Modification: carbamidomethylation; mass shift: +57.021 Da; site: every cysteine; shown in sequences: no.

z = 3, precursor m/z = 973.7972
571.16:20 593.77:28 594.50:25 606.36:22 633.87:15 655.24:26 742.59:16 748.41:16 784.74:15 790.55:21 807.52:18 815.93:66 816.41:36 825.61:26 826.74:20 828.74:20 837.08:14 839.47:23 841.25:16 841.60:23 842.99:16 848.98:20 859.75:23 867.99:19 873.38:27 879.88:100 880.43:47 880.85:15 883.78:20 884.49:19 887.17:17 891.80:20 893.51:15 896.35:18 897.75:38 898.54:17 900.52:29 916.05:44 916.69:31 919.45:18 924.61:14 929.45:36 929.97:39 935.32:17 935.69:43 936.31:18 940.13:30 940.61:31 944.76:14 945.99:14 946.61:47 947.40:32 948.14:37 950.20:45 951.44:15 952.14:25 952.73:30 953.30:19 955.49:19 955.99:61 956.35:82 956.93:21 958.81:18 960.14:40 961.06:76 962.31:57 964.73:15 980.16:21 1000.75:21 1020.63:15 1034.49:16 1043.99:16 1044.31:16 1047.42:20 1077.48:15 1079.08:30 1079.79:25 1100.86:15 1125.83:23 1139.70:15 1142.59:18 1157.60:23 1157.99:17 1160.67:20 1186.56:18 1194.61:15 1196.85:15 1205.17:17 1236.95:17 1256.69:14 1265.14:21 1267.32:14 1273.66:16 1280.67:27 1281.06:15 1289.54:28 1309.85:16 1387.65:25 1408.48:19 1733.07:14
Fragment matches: 606.36 -> b6+, 790.55 -> y7+, 815.93 -> y15++, 879.88 -> y16++, 929.45 -> y17++, 948.14 -> b9+, 980.16 -> b18++, 1100.86 -> y20++, 1142.59 -> b11-H2O+, 1160.67 -> b11+, 1186.56 -> y11+ or b22++, 1273.66 -> y12+
Interpretation: DSSTNTLNDLVKPMESPEVAENGVSER selected as M+1 (0.55)

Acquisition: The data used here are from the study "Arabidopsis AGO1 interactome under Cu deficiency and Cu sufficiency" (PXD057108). Species: Arabidopsis thaliana. Recorded for this sample: strain: Col-0; material: seedlings; time: 12 days growth; extract: Strep-Tactin affinity purification of TST-AGO1 complexes. The peptides result from digestion with trypsin. The fragmentation method was CID, and the measurements were made on Orbitrap Fusion. The fragment scans are low resolution (about ±0.5 m/z).